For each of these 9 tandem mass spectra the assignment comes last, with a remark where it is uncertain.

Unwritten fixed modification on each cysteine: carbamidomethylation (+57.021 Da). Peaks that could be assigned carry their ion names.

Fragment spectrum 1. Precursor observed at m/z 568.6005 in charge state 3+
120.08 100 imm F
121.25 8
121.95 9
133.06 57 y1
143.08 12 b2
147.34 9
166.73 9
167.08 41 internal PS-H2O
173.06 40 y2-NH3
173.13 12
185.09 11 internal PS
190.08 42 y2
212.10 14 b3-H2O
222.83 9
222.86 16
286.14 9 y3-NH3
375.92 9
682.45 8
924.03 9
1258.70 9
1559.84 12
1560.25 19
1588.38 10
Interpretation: AASINPNDESAFPSLGN
Certainty: tentative, 60%
Next best: something else - tentative, 40%
Measured neutral mass: 1702.780 Da

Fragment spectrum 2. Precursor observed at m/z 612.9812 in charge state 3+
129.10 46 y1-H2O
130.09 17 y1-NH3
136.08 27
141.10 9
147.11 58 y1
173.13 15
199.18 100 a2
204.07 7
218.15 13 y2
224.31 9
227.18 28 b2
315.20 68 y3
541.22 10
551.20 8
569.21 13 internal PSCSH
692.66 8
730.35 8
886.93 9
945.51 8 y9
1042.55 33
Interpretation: ILPSCSHPPFVDATPAK
Certainty: good, 90%
Next best: none in contention
Bond coverage: 5 of 16; Measured neutral mass: 1835.922 Da

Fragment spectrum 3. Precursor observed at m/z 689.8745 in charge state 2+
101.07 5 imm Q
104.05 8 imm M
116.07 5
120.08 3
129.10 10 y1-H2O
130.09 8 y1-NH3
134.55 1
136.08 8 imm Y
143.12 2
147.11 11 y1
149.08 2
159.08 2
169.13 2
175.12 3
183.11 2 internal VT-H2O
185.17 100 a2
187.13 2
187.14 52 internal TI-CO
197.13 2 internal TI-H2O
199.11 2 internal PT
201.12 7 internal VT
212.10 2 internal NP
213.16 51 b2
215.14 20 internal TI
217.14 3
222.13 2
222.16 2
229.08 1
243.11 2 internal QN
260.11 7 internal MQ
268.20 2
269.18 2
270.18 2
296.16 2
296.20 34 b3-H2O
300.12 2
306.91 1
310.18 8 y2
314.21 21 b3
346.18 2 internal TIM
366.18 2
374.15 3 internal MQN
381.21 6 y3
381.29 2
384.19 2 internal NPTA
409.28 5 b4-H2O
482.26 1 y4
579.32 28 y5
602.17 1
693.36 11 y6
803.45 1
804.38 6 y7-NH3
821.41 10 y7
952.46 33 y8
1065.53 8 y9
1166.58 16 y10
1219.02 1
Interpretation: IVTIMQNPTAYK
Certainty: firm, 99%
Next best: none in contention
Bond coverage: 10 of 11; Measured neutral mass: 1377.734 Da

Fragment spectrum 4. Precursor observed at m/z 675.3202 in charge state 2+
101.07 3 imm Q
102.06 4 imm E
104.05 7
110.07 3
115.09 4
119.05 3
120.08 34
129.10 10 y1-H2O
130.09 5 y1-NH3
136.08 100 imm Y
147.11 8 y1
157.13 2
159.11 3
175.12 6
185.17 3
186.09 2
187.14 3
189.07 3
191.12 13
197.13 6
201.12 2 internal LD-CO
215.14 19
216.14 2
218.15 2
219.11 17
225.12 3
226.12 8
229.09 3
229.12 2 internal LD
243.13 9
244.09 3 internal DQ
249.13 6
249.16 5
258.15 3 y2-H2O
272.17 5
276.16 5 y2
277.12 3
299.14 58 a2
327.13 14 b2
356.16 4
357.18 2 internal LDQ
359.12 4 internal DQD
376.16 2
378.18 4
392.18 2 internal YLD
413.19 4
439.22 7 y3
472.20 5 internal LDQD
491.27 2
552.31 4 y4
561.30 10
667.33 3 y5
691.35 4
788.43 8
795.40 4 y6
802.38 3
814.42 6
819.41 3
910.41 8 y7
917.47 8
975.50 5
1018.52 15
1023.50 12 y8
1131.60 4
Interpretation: YYLDQDLYEK
Certainty: good, 90%
Next best: none in contention
Bond coverage: 8 of 9; Measured neutral mass: 1348.626 Da

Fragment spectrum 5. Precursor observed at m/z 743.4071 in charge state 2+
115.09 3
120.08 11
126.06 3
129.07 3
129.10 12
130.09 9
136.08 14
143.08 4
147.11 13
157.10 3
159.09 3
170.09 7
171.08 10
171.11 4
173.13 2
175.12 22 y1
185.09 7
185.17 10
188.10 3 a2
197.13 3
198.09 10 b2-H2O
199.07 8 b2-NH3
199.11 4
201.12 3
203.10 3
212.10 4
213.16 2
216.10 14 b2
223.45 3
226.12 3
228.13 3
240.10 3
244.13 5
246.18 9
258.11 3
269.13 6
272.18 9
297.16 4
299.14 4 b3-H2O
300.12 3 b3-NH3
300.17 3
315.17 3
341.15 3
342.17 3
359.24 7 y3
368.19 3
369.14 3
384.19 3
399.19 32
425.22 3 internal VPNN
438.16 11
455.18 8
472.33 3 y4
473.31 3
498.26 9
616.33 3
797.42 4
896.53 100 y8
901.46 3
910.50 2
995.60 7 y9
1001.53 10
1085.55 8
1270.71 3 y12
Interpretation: QSTSSVPNNVIALR
Certainty: good, 90%
Next best: none in contention
Bond coverage: 6 of 13; Measured neutral mass: 1484.800 Da

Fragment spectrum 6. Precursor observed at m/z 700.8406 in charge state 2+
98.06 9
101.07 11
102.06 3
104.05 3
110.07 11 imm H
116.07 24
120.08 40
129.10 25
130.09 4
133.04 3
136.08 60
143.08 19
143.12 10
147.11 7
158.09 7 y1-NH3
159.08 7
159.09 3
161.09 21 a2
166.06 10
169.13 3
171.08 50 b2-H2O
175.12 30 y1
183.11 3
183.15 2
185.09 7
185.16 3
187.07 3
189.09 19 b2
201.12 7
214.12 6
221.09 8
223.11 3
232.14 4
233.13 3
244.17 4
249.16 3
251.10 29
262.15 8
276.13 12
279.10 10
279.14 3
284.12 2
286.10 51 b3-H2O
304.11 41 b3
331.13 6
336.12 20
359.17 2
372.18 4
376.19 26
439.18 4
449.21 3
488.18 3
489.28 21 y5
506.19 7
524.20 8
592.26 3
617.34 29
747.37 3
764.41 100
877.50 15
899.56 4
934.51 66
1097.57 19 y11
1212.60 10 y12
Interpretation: STDSTSPHVGSAVR
Certainty: good, 90%
Next best: none in contention
Bond coverage: 4 of 13; Measured neutral mass: 1399.667 Da

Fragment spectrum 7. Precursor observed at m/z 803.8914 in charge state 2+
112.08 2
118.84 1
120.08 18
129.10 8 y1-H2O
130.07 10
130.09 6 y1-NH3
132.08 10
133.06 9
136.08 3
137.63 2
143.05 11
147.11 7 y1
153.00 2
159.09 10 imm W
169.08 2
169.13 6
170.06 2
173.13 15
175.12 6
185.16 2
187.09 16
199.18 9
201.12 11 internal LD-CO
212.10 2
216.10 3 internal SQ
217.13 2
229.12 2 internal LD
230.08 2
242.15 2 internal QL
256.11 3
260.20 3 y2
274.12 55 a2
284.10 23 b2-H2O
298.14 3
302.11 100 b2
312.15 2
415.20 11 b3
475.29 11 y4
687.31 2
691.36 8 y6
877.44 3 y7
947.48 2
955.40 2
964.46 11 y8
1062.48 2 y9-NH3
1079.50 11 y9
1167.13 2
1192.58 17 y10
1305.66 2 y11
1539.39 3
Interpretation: DWILDSWTDSQLK
Certainty: firm, 99%
Next best: none in contention
Bond coverage: 9 of 12; Measured neutral mass: 1605.768 Da

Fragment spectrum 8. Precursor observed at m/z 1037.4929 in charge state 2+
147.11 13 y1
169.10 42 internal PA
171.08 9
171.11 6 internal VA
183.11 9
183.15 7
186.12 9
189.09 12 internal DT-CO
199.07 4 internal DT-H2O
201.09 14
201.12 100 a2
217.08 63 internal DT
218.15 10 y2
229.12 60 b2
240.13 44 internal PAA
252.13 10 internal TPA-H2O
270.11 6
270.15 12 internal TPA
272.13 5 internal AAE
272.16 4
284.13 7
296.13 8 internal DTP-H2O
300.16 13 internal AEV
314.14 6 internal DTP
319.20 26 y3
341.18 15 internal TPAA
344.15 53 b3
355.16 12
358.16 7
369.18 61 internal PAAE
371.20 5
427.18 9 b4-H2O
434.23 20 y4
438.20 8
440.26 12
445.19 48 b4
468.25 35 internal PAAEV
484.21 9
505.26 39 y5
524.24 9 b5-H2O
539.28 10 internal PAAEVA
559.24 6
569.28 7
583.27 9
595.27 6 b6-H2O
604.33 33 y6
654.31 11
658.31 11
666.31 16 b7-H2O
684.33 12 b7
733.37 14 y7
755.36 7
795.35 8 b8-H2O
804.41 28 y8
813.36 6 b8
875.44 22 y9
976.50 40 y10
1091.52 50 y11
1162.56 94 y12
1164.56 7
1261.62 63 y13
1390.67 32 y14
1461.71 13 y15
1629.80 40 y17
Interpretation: DLDTPAAEVADTAAEVADTAK
Certainty: firm, 99%
Next best: none in contention
Bond coverage: 18 of 20; Measured neutral mass: 2072.971 Da

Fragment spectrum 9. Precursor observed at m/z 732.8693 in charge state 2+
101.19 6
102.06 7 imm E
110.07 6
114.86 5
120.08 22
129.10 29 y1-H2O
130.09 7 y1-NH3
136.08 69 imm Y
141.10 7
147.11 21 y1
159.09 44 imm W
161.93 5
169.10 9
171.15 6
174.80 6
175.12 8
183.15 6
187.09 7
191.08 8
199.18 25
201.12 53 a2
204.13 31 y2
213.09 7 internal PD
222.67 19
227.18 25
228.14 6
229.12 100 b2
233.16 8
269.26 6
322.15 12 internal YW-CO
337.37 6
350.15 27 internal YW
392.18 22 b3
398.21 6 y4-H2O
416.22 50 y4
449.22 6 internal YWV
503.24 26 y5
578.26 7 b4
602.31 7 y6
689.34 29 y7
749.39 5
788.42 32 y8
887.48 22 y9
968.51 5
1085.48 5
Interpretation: VEYWVVSVSPDGK
Certainty: firm, 99%
Next best: none in contention
Bond coverage: 10 of 12; Measured neutral mass: 1463.724 Da

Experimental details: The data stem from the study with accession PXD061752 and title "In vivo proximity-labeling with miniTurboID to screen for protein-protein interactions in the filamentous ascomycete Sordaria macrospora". Origin (species): Sordaria macrospora. Proximity labeling (BioID) with a smaller miniTurboID biotin ligase was tested in the filamentous fungus Sordaria macrospora, using the STRIPAK interactor SCI1 as bait. Strains expressing SCI1-TurboID, SCI1-miniTurboID (complementing a sci1 deletion) or free TurboID (control) were grown in three biological replicates, and biotinylated proteins were enriched and identified by label-free LC-MS. The proteins had been digested by trypsin. Tandem mass spectra were obtained on Q Exactive HF. Charge deconvolution was applied to those fragments whose charge was readable.